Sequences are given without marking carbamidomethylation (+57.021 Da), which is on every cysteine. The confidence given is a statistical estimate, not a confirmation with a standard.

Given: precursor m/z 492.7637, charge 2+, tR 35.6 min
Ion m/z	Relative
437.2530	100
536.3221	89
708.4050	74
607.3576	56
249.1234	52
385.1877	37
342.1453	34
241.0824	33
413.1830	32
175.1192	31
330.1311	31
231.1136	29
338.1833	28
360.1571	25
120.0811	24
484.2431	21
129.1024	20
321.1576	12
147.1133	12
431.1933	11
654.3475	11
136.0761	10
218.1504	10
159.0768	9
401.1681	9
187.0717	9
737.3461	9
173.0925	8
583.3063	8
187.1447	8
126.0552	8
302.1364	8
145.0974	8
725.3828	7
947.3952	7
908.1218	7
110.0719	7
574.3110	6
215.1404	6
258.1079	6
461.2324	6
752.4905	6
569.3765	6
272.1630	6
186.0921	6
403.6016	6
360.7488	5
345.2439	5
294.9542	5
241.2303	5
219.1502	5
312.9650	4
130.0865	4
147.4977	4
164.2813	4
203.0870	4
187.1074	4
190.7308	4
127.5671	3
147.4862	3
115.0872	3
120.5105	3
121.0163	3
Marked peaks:
  175.1192 y1 +R
  338.1833 y2 +Y
  437.2530 y3 +V
  536.3221 y4 +V
  607.3576 y5 +A
  708.4050 y6 +T
  321.1576 y2-NH3
  360.1571 b3-H2O
  431.1933 b4-H2O
  249.1234 a2
  145.0974 internal TA-CO
  173.0925 internal TA
  272.1630 internal TAV
  120.0811 immonium F
  136.0761 immonium Y
Likeliest peptide: EFTAVVYR
Probability correct: 0.99
Modified residues: none
Backbone bonds with an ion: 6 of 7
Protein match: Intraflagellar transport protein 70B (IFT70B, Q8N4P2)
Precursor neutral mass: 983.513 Da
Order not shown by the fragments: E1-F2

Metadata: The material is from Homo sapiens. MS/MS fragmentation: HCD.